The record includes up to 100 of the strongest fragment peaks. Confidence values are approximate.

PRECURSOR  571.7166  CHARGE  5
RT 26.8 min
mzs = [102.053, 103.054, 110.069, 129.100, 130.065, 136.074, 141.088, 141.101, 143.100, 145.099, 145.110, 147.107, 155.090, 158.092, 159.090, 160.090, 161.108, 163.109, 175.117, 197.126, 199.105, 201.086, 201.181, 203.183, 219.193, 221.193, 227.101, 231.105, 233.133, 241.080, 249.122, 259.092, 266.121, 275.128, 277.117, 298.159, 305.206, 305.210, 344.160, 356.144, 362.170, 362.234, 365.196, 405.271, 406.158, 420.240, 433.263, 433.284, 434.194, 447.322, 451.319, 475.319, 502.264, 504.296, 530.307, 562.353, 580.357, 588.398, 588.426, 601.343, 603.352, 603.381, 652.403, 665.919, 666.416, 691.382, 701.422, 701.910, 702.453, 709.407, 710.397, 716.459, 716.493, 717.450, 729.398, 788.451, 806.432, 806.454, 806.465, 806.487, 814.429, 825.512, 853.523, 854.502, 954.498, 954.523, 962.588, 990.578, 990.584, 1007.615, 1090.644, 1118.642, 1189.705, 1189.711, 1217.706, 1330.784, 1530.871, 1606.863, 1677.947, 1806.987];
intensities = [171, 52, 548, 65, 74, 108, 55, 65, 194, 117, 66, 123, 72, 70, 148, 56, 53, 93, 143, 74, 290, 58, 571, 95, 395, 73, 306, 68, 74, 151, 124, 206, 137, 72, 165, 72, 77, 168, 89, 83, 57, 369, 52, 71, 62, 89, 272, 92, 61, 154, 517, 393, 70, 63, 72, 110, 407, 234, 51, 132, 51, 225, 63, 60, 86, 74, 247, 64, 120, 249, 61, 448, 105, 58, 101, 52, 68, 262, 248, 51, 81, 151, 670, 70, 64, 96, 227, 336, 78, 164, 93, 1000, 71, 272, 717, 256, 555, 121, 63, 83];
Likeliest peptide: [iTRAQ8plex]-GILQHHQVIAEFEEIPEEK[iTRAQ8plex]
Reliability: 0.99
Theoretical neutral mass: 2853.5486 Da; Mass error: -0.7 ppm; Cleavages seen: 17 of 18; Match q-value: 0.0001
Annotated peaks:
- H immonium, 110.069
- internal AE, 201.086
- internal PE, 227.101
- internal EE-H2O, 241.080
- internal EF-CO, 249.122
- internal EE, 259.092
- internal EF, 277.117
- internal PEE, 356.144
- b1, 362.234
- internal HQV, 365.196
- internal EFE, 406.158
- a2, 447.322
- y1, 451.319
- b2, 475.319
- y2-H2O, 562.353
- y2, 580.357
- b3, 588.398
- y3-H2O, 691.382
- b10++, 701.422
- y3, 709.407
- b4, 716.459
- y4-H2O, 788.451
- y4, 806.454
- b5, 853.523
- a6, 962.588
- b6, 990.578
- a7, 1090.644
- b7, 1118.642
- a8, 1189.711
- b8, 1217.706
- b9, 1330.784
- b11, 1530.871
- b12, 1677.947
- b13, 1806.987
Apparently also in the isolation window: [iTRAQ8plex]-QIGVIGWGSQGPAQAQNLR/4 at m/z 571.82, with y4 530.307, y5 601.343, b3 603.381, y6 729.398

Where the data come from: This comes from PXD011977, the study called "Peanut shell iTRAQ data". The sample material stems from Arachis hypogaea. Conditions of this sample: run type: fraction series; material: shell; extract: high-pH reversed-phase peptide fraction; itraq channels: mixed treatment conditions. The digesting enzyme was trypsin. Data acquired on TripleTOF 5600.